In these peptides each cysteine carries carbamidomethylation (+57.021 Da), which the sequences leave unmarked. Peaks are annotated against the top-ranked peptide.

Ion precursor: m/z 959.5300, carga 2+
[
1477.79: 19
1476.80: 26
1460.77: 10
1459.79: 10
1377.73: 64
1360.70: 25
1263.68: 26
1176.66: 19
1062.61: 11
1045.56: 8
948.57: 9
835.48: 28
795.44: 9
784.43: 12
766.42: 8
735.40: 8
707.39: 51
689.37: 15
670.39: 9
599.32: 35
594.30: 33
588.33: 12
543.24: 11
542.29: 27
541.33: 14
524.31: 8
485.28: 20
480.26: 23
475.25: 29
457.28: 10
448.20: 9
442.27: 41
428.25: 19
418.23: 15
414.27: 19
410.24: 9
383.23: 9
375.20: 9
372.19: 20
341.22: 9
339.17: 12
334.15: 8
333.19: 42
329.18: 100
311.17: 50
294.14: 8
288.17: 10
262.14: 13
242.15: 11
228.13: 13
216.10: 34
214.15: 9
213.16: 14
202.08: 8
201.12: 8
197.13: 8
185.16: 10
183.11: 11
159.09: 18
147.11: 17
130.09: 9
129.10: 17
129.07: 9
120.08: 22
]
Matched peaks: 147.11 = y1; 333.19 = y2; 480.26 = y3; 594.30 = y4; 707.39 = y5; 835.48 = y6; 948.57 = y7; 1062.61 = y8; 1176.66 = y9; 1263.68 = y10; 1377.73 = y11; 689.37 = y11^2; 1476.80 = y12; 795.44 = y13^2; 201.12 = b2; 329.18 = b3; 442.27 = b4; 541.33 = b5; 129.10 = y1-H2O; 130.09 = y1-NH3; 1360.70 = y11-NH3; 183.11 = b2-H2O; 311.17 = b3-H2O; 524.31 = b5-NH3; 784.43 = b14-H2O^2; 414.27 = a4; 185.16 = int. LV-CO; 202.08 = int. NS; 213.16 = int. LV; 214.15 = int. QL-CO; 216.10 = int. SQ; 228.13 = int. NL; 242.15 = int. QL; 334.15 = int. FW; 341.22 = int. QLV; 375.20 = int. LNF; 428.25 = int. SQLV; 448.20 = int. NFW; 120.08 = immonium F; 159.09 = immonium W
Sequence: LSQLVNSNNLKLNFWK - almost certain
Precursor error: -0.9 ppm; Cleavages seen: 14 of 15; Taxon: Homo sapiens; Neutral mass: 1917.045 Da; Order not fixed by the main ion series: L1-S2

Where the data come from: The sample analysed here came from Homo sapiens. Proteins were cut into peptides with trypsin. Ions fragmented via HCD.